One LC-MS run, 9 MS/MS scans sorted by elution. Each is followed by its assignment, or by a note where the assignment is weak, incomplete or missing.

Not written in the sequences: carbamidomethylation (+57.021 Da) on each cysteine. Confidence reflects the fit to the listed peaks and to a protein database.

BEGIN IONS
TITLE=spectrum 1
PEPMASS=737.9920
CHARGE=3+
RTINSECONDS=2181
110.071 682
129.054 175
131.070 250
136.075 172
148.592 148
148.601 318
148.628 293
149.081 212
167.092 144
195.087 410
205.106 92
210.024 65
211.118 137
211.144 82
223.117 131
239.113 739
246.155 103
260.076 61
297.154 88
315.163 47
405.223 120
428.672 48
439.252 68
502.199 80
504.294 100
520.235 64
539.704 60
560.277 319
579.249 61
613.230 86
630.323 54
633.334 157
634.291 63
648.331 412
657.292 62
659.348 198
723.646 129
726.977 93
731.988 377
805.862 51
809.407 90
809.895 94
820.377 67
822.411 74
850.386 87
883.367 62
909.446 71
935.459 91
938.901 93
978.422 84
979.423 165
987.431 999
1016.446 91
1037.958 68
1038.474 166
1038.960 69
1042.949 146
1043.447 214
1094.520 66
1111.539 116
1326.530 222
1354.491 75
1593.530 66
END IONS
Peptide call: HTPLVEFEEEESDKRESE with a sodium ion in place of a proton (+21.982 Da); the site is not settled [0.40]; alternatively other [0.60]
Annotation:
  110.071 Imm-H
  211.118 a2
  239.113 b2
  520.235 y4
  630.323 y5-H2O
  648.331 y5
  731.988 p-H2O³⁺
  850.386 y7
  938.901 y15²⁺
  978.422 y16-H2O²⁺
  979.423 y8
  987.431 y16²⁺
  1037.958 y17²⁺

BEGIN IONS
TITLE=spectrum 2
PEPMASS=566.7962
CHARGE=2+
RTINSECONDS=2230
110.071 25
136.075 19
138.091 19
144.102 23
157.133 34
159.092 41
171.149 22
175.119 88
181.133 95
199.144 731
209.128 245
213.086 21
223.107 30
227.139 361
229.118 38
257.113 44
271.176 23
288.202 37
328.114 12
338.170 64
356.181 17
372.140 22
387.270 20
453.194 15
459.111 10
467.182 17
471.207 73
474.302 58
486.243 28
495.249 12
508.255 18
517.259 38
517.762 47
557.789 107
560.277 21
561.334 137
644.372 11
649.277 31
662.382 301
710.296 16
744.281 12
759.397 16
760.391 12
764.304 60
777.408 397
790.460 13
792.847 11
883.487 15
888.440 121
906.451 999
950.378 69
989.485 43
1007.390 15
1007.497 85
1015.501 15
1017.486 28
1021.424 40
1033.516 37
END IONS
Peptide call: [+26.0157]-VTEDTSSVLR [0.60]; alternatively other [0.40]
Annotation:
  175.119 y1
  199.144 a2
  209.128 b2-H2O
  227.139 b2
  271.176 y2-NH3
  288.202 y2
  338.170 b3-H2O
  356.181 b3
  387.270 y3
  453.194 b4-H2O
  471.207 b4
  474.302 y4
  495.249 y9-H2O²⁺
  557.789 p-H2O²⁺
  561.334 y5
  644.372 y6-H2O
  662.382 y6
  759.397 y7-H2O
  777.408 y7
  888.440 y8-H2O
  906.451 y8
  989.485 y9-H2O
  1007.497 y9

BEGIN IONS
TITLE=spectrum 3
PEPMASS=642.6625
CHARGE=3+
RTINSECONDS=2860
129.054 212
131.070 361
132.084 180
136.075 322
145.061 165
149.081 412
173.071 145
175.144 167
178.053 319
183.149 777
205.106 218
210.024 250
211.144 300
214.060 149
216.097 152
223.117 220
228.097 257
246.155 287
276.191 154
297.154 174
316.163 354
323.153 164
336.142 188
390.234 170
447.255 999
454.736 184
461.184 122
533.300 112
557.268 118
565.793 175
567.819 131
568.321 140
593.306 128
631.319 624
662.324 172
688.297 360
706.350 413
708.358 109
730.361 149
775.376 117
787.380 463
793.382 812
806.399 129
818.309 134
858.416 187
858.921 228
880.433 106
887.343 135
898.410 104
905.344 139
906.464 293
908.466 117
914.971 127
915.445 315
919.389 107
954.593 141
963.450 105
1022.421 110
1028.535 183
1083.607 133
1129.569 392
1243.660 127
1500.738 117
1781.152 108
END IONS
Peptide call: PLSQEEITLQGHAFEAR [0.99]
Theoretical neutral mass: 1924.9643 Da
Precursor error: +0.7 ppm
Cleavages seen: 10 of 16
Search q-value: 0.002
Annotation:
  183.149 a2
  211.144 b2
  246.155 y2
  297.154 y5²⁺
  593.306 y5
  730.361 y6
  787.380 y7
  806.399 y14-NH3²⁺
  858.416 y15²⁺
  858.921 y15²⁺ iso1
  880.433 b8-H2O
  898.410 y8-NH3
  914.971 y16²⁺
  915.445 y8
  1028.535 y9
  1129.569 y10
  1500.738 y13

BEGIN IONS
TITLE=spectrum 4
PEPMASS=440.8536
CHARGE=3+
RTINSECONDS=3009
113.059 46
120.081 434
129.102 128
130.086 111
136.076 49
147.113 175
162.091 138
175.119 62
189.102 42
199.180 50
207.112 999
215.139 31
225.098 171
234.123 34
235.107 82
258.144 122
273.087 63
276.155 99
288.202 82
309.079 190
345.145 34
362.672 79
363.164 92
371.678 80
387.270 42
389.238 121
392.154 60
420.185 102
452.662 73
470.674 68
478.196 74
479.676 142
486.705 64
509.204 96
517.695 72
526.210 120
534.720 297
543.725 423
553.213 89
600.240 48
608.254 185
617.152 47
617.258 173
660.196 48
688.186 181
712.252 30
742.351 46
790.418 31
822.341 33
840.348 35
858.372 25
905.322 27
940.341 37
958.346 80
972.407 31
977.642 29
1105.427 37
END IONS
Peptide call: SFNDDAMLIEK and a calcium ion in place of two protons (+37.947 Da), position not fixed by the fragments [0.90]
Annotation:
  120.081 Imm-F
  129.102 y1-H2O
  130.086 y1-NH3
  147.113 y1
  207.112 a2
  235.107 b2
  258.144 y2-H2O
  276.155 y2
  389.238 y3
  478.196 y8-NH3²⁺
  486.705 y8²⁺
  534.720 y9-H2O²⁺
  543.725 y9²⁺
  608.254 y10-H2O²⁺
  617.152 b5
  617.258 y10²⁺
  660.196 a6
  688.186 b6
  972.407 y8

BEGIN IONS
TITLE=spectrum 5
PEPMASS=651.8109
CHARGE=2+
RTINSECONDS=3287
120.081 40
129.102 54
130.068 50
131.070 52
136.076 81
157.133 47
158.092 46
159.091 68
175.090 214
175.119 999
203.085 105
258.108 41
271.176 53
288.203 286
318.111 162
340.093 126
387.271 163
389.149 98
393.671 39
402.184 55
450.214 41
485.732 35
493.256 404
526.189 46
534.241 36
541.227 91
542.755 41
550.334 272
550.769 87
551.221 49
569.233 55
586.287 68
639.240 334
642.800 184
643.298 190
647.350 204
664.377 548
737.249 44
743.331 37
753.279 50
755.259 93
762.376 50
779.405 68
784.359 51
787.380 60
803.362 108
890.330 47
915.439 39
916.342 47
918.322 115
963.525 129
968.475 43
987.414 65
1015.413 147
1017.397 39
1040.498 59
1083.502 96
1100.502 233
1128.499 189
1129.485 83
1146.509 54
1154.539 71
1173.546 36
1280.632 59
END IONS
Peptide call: MADALDNYVIR, carrying a sodium ion in place of a proton (+21.982 Da) at an undetermined site [0.90]
Annotation:
  136.076 Imm-Y
  158.092 y1-NH3
  175.090 a2
  175.119 y1
  203.085 b2
  271.176 y2-NH3
  288.203 y2
  340.093 b3
  387.271 y3
  550.334 y4
  550.769 y9²⁺
  586.287 y10²⁺
  639.240 b6
  642.800 p-H2O²⁺
  643.298 p-NH3²⁺
  647.350 y5-NH3
  664.377 y5
  753.279 b7
  762.376 y6-NH3
  779.405 y6
  916.342 b8
  963.525 y8
  987.414 a9
  1015.413 b9
  1083.502 y9-NH3
  1100.502 a10
  1128.499 b10
  1154.539 y10-NH3

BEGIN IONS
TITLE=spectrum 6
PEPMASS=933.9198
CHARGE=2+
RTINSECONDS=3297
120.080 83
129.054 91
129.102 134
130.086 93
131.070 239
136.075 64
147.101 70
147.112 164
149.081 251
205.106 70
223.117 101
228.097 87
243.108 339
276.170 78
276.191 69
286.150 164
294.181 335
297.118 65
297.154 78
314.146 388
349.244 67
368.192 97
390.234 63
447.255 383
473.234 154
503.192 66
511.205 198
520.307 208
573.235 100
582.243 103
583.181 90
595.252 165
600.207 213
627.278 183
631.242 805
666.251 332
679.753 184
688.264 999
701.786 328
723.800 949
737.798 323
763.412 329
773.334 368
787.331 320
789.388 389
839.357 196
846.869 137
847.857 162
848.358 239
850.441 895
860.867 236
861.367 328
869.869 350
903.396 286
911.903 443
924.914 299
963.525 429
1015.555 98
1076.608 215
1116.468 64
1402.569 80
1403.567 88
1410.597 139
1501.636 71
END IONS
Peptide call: GANAVGYTNYPDNVVFK, carrying a calcium ion in place of two protons (+37.947 Da) at an undetermined site [0.40]; alternatively other [0.60]
Annotation:
  120.080 Imm-F
  129.102 y1-H2O
  130.086 y1-NH3
  136.075 Imm-Y
  147.112 y1
  243.108 b3
  276.170 y2-H2O
  286.150 a4
  294.181 y2
  297.118 b4-NH3
  314.146 b4
  839.357 y7-NH3
  861.367 y15-NH3²⁺
  924.914 p-H2O²⁺
  1116.468 y9-NH3

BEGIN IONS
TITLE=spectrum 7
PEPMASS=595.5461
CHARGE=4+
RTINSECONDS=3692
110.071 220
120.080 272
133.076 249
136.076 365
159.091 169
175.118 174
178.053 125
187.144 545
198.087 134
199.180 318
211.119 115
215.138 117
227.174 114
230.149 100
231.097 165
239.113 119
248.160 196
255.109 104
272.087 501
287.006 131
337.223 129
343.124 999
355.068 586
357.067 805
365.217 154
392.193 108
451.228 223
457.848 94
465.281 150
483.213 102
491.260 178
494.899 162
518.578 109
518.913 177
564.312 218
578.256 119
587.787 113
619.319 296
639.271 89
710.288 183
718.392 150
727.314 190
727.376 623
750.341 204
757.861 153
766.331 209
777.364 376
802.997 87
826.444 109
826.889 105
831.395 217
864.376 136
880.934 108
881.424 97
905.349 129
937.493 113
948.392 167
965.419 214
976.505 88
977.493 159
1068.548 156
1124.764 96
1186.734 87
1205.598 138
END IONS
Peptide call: [+26.0157]-HVEVQVFGDHHGNAVYLFER [0.80]; alternatively other [0.20]
Annotation:
  110.071 Imm-H
  120.080 Imm-F
  136.076 Imm-Y
  175.118 y1
  392.193 b3
  451.228 y3
  491.260 b4
  494.899 b13³⁺
  518.578 b14³⁺
  518.913 b14³⁺ iso1
  564.312 y4
  587.787 b10²⁺
  619.319 b5
  718.392 b6
  727.376 y5
  757.861 y13²⁺
  777.364 b14²⁺
  826.444 y6
  826.889 b15²⁺
  831.395 y14²⁺
  880.934 y15²⁺
  1068.548 y9
  1205.598 y10

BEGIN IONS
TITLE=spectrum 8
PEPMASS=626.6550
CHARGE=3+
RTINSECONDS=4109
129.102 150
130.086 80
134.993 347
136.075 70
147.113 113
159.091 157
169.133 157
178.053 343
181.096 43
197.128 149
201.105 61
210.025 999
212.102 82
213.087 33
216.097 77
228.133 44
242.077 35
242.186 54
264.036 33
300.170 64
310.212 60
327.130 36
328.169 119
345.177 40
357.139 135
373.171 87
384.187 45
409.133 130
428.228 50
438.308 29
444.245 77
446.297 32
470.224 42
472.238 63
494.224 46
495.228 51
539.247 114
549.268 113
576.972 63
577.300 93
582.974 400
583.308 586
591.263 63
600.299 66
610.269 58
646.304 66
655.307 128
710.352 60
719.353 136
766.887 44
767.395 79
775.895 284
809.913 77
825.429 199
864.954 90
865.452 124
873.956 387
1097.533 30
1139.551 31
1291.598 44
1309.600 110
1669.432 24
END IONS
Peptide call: MPVIKPDIANWELSVK + a calcium ion in place of two protons (+37.947 Da) (site open) [0.90]
Annotation:
  129.102 y1-H2O
  130.086 y1-NH3
  147.113 y1
  159.091 Imm-W
  201.105 a2
  300.170 a3
  310.212 internal PVI
  328.169 b3
  438.308 internal PVIK
  446.297 y4
  549.268 y9²⁺
  582.974 y15³⁺
  583.308 y15³⁺ iso1
  646.304 y11-H2O²⁺
  655.307 y11²⁺
  710.352 y12-H2O²⁺
  719.353 y12²⁺
  766.887 y13-H2O²⁺
  767.395 y13-H2O²⁺ iso1
  775.895 y13²⁺
  825.429 y14²⁺
  864.954 y15-H2O²⁺
  865.452 y15-NH3²⁺
  873.956 y15²⁺
  1097.533 y9
  1291.598 y11-H2O
  1309.600 y11

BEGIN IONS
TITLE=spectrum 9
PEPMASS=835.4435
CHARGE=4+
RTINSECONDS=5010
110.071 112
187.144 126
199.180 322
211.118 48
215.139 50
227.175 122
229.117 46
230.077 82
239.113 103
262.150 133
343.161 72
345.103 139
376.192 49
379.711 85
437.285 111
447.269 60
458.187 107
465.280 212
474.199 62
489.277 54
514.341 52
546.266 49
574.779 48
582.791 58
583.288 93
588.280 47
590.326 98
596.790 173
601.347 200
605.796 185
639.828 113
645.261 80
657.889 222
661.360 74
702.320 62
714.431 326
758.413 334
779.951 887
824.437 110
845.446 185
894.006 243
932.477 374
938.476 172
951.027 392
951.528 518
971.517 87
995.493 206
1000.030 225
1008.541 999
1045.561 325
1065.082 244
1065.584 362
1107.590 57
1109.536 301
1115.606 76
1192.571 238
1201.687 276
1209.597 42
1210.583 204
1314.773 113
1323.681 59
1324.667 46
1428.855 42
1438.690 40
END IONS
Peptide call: no reliable match

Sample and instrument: The origin of the sample is Homo sapiens. Protease for the digest: trypsin. The mass spectrometer used was Orbitrap Fusion Lumos, with HCD as the fragmentation method.